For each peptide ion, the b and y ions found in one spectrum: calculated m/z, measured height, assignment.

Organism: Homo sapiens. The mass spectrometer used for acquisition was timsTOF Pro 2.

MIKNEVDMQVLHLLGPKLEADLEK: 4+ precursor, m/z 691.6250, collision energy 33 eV
* 389.239: 100 [y3]
* 415.707: 55 [b7++]
* 487.270: 56 [b4]
* 504.266: 22 [y4]
* 545.257: 45 [b9++]
* 550.303: 89 [y10++]
* 575.304: 61 [y5]
* 606.845: 83 [y11++]
* 663.387: 30 [y12++]
* 704.346: 24 [y6]
* 719.863: 25 [b12++]
* 731.917: 32 [y13++]
* 788.459: 25 [y14++]
* 817.430: 11 [y7]
* 830.408: 14 [b7]
* 837.993: 31 [y15++]
* 961.448: 12 [b8]
* 1025.056: 10 [y18++]
* 1042.578: 10 [y9]
* 1074.590: 12 [y19++]
* 1089.507: 41 [b9]
* 1099.599: 22 [y10]
* 1139.112: 13 [y20++]
* 1188.575: 23 [b10]
* 1196.133: 96 [y21++]
* 1212.683: 14 [y11]
* 1301.659: 39 [b11]
* 1325.767: 23 [y12]
* 1575.911: 66 [y14]

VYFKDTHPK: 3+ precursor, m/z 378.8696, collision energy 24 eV
* 436.735: 76 [y7++]
* 482.272: 24 [y4]
* 597.299: 68 [y5]
* 725.394: 100 [y6]
* 872.462: 59 [y7]

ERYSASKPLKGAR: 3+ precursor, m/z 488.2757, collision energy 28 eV
* 321.208: 59 [y6++]
* 431.272: 100 [y4]
* 536.246: 82 [b4]
* 544.357: 23 [y5]
* 607.283: 68 [b5]
* 641.409: 25 [y6]
* 694.315: 55 [b6]
* 822.410: 55 [b7]

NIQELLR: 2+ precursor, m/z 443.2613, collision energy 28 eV
* 228.134: 73 [b2]
* 288.203: 26 [y2]
* 356.193: 23 [b3]
* 401.287: 36 [y3]
* 530.330: 100 [y4]
* 658.388: 46 [y5]
* 771.472: 26 [y6]

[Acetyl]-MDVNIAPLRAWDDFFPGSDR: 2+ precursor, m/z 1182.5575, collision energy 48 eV
* 502.197: 16 [b4]
* 531.252: 100 [y5]
* 615.281: 85 [b5]
* 825.389: 35 [y7]
* 940.416: 15 [y8]
* 1052.556: 28 [b9]
* 1055.443: 34 [y9]
* 1424.699: 14 [b12]

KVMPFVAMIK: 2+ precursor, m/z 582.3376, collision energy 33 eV
* 260.197: 100 [y2]
* 359.211: 14 [b3]
* 391.237: 33 [y3]
* 462.274: 47 [y4]
* 561.343: 34 [y5]
* 603.332: 73 [b5]
* 702.401: 29 [b6]
* 708.411: 44 [y6]
* 773.438: 14 [b7]
* 805.464: 41 [y7]
* 936.505: 19 [y8]
* 1035.573: 36 [y9]

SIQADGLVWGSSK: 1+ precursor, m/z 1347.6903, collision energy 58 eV
* 329.182: 87 [b3]
* 378.198: 29 [y4]
* 564.278: 67 [y5]
* 663.346: 55 [y6]
* 685.352: 100 [b7]
* 784.420: 64 [b8]
* 833.452: 57 [y8]
* 970.499: 64 [b9]
* 1019.516: 14 [y10]
* 1027.521: 13 [b10]
* 1114.553: 13 [b11]
* 1147.574: 33 [y11]

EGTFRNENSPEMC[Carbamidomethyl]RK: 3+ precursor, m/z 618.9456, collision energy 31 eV
* 297.646: 70 [y4++]
* 362.167: 40 [y5++]
* 410.694: 100 [y6++]
* 435.187: 66 [b4]
* 454.210: 9 [y7++]
* 463.245: 47 [y3]
* 474.712: 50 [b8++]
* 594.285: 54 [y4]
* 705.331: 40 [b6]
* 710.825: 20 [y11++]
* 723.328: 70 [y5]
* 784.359: 50 [y12++]
* 820.380: 76 [y6]
* 834.374: 18 [b7]
* 854.862: 59 [b14++]
* 863.393: 23 [y14++]
* 907.412: 19 [y7]
* 948.417: 65 [b8]
* 1035.449: 9 [b9]

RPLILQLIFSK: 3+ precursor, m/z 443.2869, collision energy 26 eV
* 234.145: 78 [y2]
* 361.240: 39 [b6++]
* 367.245: 50 [b3]
* 381.213: 82 [y3]
* 480.329: 86 [b4]
* 494.297: 100 [y4]
* 593.413: 48 [b5]
* 607.381: 37 [y5]
* 721.472: 25 [b6]
* 735.440: 11 [y6]
* 834.556: 21 [b7]
* 848.524: 9 [y7]

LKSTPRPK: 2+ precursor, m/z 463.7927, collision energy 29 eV
* 242.186: 6 [b2]
* 497.319: 15 [y4]
* 598.367: 75 [y5]
* 685.399: 100 [y6]
* 813.494: 33 [y7]

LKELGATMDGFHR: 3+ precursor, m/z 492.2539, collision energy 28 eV
* 242.186: 9 [b2]
* 312.178: 9 [y2]
* 371.229: 39 [b3]
* 432.195: 34 [y7++]
* 459.246: 38 [y3]
* 480.247: 27 [b9++]
* 496.224: 12 [y9++]
* 516.268: 100 [y4]
* 552.766: 77 [y10++]
* 631.295: 98 [y5]
* 713.419: 47 [b7]
* 762.335: 54 [y6]
* 863.383: 41 [y7]
* 934.420: 10 [y8]
* 991.441: 55 [y9]
* 1104.526: 51 [y10]

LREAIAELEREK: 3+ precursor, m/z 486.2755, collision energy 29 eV
* 235.640: 13 [b4++]
* 270.192: 6 [b2]
* 276.155: 10 [y2]
* 399.235: 9 [b3]
* 437.735: 5 [y7++]
* 470.272: 100 [b4]
* 561.299: 76 [y4]
* 583.356: 48 [b5]
* 591.336: 32 [b10++]
* 654.393: 64 [b6]
* 674.383: 65 [y5]
* 783.436: 45 [b7]
* 803.426: 14 [y6]
* 874.463: 34 [y7]

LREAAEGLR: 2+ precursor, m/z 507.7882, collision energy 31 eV
* 270.192: 25 [b2]
* 288.203: 16 [y2]
* 345.224: 79 [y3]
* 399.235: 49 [b3]
* 470.272: 34 [b4]
* 474.267: 22 [y4]
* 541.309: 47 [b5]
* 545.304: 55 [y5]
* 616.341: 72 [y6]
* 670.352: 100 [b6]
* 727.373: 84 [b7]
* 745.384: 99 [y7]
* 840.457: 14 [b8]